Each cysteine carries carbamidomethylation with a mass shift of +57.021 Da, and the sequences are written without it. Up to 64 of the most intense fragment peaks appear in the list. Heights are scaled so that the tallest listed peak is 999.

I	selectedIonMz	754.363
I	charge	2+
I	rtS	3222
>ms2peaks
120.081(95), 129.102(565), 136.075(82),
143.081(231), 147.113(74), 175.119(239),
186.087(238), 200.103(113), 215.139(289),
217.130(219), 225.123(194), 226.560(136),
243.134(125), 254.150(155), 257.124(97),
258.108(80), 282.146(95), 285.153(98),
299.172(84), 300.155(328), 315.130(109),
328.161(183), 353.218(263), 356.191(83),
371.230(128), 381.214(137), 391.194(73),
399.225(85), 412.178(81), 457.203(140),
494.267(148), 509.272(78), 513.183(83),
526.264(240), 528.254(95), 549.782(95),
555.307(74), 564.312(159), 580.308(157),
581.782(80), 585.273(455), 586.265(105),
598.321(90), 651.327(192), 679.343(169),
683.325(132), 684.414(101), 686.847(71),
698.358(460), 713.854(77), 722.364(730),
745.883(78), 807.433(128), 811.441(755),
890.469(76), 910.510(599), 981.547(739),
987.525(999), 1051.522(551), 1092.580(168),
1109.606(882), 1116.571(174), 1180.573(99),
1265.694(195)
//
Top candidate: AAGQEPM(ox)KDEIFR
Confidence: high, 98%
Mods: oxidation on M7
Monoisotopic mass: 1506.7137 Da
Bonds covered: 8 of 12
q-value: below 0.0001
Protein match: Serine-pyruvate aminotransferase/archaeal aspartate aminotransferase (Ferpe_0342, H9UAE0)
Taxon: Fervidobacterium pennivorans
Precursor neutral mass: 1506.711 Da
Assignments: 120.081 is imm(F), 143.081 is b2+, 175.119 is y1+, 200.103 is b3+, 328.161 is b4+, 457.203 is b5+, 494.267 is y8-CH4SO++, 526.264 is y8++, 564.312 is y4+, 581.782 is y9-H2O++, 651.327 is y11-CH4SO++, 679.343 is y5+, 683.325 is y11++, 722.364 is prec-CH4SO++, 807.433 is y6+, 890.469 is y7-CH4SO+, 987.525 is y8-CH4SO+, 1051.522 is y8+, 1116.571 is y9-CH4SO+, 1180.573 is y9+

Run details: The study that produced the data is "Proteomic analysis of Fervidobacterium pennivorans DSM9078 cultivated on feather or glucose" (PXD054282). Species of origin: Fervidobacterium pennivorans DSM 9078. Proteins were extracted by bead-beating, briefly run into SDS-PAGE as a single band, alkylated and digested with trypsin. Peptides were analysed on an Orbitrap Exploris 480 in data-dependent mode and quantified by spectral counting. Experimental condition: strain: DSM 9078; genome: CP003260. The protease here was trypsin. These spectra were measured on Orbitrap Exploris 480.